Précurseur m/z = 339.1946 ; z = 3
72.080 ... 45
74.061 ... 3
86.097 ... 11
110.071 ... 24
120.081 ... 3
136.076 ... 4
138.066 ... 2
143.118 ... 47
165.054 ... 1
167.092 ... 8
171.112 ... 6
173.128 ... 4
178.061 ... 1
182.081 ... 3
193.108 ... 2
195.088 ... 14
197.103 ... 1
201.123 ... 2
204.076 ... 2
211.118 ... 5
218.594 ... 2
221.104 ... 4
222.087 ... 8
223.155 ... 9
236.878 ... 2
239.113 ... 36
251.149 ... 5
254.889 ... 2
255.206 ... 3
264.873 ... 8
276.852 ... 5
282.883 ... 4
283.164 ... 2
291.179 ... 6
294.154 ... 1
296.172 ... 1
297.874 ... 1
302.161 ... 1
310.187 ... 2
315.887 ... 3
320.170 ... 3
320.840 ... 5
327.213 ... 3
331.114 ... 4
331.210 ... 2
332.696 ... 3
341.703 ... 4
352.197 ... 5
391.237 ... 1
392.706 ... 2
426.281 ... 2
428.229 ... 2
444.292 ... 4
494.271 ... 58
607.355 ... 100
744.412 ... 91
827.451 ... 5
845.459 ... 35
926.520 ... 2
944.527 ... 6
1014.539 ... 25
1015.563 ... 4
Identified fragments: 607.355 is y5, 744.412 is y6, 494.271 is y4, 143.118 is a2, 72.080 is imm V, 239.113 is TH internal, 845.459 is y7, 110.071 is imm H, 86.097 is imm L/I, 223.155 is HI-CO internal, 171.112 is b2, 944.527 is y8, 827.451 is y7-H2O, 211.118 is TH-CO internal, 251.149 is HI internal, 352.197 is THI internal, 136.076 is imm Y, 173.128 is VT-CO internal, 221.104 is TH-H2O internal, 1015.563 is precursor, 327.213 is IGR internal, 74.061 is imm T, 182.081 is y1, 426.281 is IGRV internal, 926.520 is y8-H2O, 201.123 is VT internal
Best candidate: AVTHIGRVY (very high)
Chemical formula: C46H74N14O12
Monoisotopic mass: 1014.5611 Da
Bond coverage: 6 of 8
Source protein: Eukaryotic translation initiation factor 4E (EIF4E, P06730)
Taxon: Homo sapiens

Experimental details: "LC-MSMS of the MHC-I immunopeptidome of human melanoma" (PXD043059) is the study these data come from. Source organism: Homo sapiens. Sample details: extract: MHC class I immunoprecipitated peptides. No digest: the peptides were measured without adding a protease. Mass spectrometer: orbitrap.